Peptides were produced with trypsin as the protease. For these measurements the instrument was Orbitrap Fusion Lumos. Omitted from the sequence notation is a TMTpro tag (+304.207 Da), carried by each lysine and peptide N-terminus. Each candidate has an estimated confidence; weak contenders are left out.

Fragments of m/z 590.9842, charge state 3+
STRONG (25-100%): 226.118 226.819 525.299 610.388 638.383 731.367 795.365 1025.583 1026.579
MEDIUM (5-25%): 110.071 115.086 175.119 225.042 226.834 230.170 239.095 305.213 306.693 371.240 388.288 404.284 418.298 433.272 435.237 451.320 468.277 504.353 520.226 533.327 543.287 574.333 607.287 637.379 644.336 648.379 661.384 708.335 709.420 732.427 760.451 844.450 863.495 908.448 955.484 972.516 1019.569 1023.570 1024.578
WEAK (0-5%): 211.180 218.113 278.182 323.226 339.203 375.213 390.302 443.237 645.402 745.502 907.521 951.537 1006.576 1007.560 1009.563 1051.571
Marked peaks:
* 175.119 = y(1) +R
* 435.237 = y(3) +M[Oxidation]L
* 607.287 = y(5) +GD
* 708.335 = y(6) +T
* 795.365 = y(7) +S
* 908.448 = y(8) +I
* 468.277 = b(1) +Y
* 525.299 = b(2) +G
* 638.383 = b(3) +I
* 863.495 = b(5) +PQ
* 371.240 = y(3)-CH4SO
* 543.287 = y(5)-CH4SO
* 644.336 = y(6)-CH4SO
* 731.367 = y(7)-CH4SO
* 844.450 = y(8)-CH4SO
* 972.516 = y(9)-CH4SO
* 610.388 = a(3)
* 339.203 = internal IPQ
* 305.213 = whole tag
Best hit: YGIPQISTGDM[Oxidation]LR (confidence 99%)
Modifications: oxidation on M11; Molecular formula: C71[13C]7H128N18[15N]2O24S; Calculated monoisotopic mass: 1769.9307 Da; Error: +0.1 ppm; Explained intensity: 50%; Backbone bonds with an ion: 9 of 12; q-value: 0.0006; Neutral mass: 1769.931 Da